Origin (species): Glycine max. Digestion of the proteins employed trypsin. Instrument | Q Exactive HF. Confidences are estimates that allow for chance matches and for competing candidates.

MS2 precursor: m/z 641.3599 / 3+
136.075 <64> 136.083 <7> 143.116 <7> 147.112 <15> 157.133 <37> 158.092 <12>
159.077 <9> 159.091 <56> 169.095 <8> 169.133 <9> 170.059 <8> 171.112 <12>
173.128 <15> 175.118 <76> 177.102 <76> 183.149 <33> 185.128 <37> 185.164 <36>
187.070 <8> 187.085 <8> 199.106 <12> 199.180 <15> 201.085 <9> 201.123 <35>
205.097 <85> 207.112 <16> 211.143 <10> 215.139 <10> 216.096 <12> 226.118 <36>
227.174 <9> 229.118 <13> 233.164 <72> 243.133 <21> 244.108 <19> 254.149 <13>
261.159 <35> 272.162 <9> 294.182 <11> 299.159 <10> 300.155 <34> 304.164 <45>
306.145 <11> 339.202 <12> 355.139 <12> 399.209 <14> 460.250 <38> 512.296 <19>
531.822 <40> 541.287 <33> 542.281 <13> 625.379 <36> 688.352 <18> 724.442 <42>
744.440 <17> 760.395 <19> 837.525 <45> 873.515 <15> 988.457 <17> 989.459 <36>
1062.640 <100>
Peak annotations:
y1	175.118
y3	399.209
y4	512.296
y5	625.379
y6	724.442
y7	837.525
y9	1062.640
y9++	531.822
b2	205.097
b3	304.164
y1-NH3	158.092
b2-H2O	187.085
a2	177.102
EG-CO internal	159.077
AP internal	169.095
LS-CO internal	173.128
EG internal	187.070
IL-CO internal	199.180
LS internal	201.123
IE-CO internal	215.139
PQ internal	226.118
IL internal	227.174
IE internal	243.133
GW internal	244.108
IEG internal	300.155
PQL internal	339.202
immonium W	159.091
First choice: GFVIEGWAPQLVILSHR (firm, 99%)
Molecular formula: C91H140N24O22; Calculated monoisotopic mass: 1921.0574 Da; Error: +0.2 ppm; Share of listed intensity explained: 55%; Bonds covered: 9 of 16; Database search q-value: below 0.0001; From protein: Glycosyltransferase (LOC100776416, I1KE79); Order not fixed by the main ion series: G1-F2, I4-A8, P9-Q10, S15-H16